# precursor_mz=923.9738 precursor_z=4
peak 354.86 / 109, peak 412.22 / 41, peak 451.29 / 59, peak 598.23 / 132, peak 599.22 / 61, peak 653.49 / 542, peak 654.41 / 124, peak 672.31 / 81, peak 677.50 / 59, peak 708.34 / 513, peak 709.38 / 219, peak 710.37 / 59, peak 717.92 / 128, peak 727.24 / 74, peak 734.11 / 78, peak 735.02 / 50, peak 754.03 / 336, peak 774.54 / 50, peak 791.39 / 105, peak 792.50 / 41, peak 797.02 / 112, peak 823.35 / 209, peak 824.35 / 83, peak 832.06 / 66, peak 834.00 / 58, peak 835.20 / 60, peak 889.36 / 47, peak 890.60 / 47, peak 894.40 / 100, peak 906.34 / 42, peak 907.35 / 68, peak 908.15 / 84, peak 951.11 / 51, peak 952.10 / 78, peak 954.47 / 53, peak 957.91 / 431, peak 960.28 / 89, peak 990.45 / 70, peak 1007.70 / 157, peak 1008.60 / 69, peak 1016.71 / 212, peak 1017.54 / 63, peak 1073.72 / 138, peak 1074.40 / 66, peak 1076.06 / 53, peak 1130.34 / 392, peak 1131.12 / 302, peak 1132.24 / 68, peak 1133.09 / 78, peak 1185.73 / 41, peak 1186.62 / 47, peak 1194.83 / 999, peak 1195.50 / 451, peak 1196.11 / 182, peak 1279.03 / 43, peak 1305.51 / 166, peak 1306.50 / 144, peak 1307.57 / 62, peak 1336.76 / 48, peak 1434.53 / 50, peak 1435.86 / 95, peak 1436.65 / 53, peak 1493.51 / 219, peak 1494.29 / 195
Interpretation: [+304.2071]-SAAAQQLHLEIDSYSLNIEPADQADPC[+57.0215]K[+304.2071]
Confidence: confident, 99%
Chemical formula: C147[13C]14H256N38[15N]4O54S
Monoisotopic mass: 3691.8649 Da
Error: +0.3 ppm
Explained intensity: 56%
Bonds covered: 12 of 27
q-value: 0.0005
Protein: Interphotoreceptor matrix proteoglycan 1 (IMPG1, Q17R60)
Location: 662-689
Protein's organism: Homo sapiens
Precursor neutral mass: 3691.866 Da
Stretches of unproven order: S1-E10, S13-S15, P20-Q23, P26-C27
What each peak is: [(354.86, "y3^2"), (412.22, "y4^2"), (451.29, "y1"), (653.49, "y9^2"), (677.50, "b10^2"), (708.34, "y3"), (709.38, "y3 M+1"), (717.92, "y10^2"), (734.11, "b11^2"), (774.54, "y11^2"), (791.39, "b12^2"), (823.35, "y4"), (824.35, "y4 M+1"), (894.40, "y5"), (951.11, "b15-18^2"), (960.28, "b15^2"), (1007.70, "b16-18^2"), (1016.71, "b16^2"), (1073.72, "b17^2"), (1130.34, "b18^2"), (1185.73, "b19-18^2"), (1194.83, "b19^2"), (1305.51, "y9"), (1306.50, "y9 M+1"), (1434.53, "y10"), (1435.86, "b24^2"), (1493.51, "b25^2")]

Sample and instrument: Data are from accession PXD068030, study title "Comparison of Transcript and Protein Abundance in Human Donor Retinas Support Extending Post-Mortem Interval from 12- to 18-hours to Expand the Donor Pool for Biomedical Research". Organism of origin: Homo sapiens. The sample: material: retina (macular punch inferior to fovea); mixed in multiplex: post-mortem interval 12 h and 18 h, 7 donors; fraction: high pH fraction 25% acetonitrile. The enzyme used for digestion was trypsin. Mass spectrometer: Orbitrap Eclipse. Fragmentation method: CID. Expect fragment mass errors of up to 0.5 m/z.